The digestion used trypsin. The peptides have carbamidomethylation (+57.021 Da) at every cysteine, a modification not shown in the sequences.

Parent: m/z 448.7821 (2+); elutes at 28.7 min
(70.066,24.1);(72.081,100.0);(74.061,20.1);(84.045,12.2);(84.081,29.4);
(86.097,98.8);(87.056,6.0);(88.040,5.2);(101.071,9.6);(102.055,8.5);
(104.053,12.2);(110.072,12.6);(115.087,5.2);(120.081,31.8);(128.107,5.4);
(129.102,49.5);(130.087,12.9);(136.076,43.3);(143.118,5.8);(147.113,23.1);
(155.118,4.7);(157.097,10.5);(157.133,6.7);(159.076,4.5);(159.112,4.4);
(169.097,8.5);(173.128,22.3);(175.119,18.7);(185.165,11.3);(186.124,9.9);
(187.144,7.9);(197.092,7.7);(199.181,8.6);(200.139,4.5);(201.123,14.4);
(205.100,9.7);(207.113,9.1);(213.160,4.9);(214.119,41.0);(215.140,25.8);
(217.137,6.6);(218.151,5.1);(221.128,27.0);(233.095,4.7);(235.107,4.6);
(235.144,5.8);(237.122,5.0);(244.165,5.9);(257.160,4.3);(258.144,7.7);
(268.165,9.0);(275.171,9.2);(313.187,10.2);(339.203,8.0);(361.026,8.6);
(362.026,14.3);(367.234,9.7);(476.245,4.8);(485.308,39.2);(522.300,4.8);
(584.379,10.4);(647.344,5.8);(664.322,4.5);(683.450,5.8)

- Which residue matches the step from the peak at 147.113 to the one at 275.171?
  gap=128.058; residue=glutamine (Q); residue mass=128.059

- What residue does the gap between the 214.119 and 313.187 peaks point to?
  Gap of 99.068 observed, consistent with residue mass 99.068 for valine (V).

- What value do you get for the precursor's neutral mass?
  Neutral mass = 2 × (m/z − 1.00728) = 895.550 Da.

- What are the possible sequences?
  VNVVPIQK
Conf.: 99%
Also possible: nothing close

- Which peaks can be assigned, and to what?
  70.066  immonium P
72.081  immonium V
84.045  immonium Q-NH3
84.081  immonium K-NH3
86.097  immonium L/I
87.056  immonium N
101.071  immonium Q
129.102  y1-H2O
130.087  y1-NH3
147.113  y1
186.124  a2
197.092  b2-NH3
214.119  b2
257.160  y2-H2O
258.144  y2-NH3
275.171  y2
313.187  b3
339.203  int. PIQ
485.308  y4
584.379  y5
683.450  y6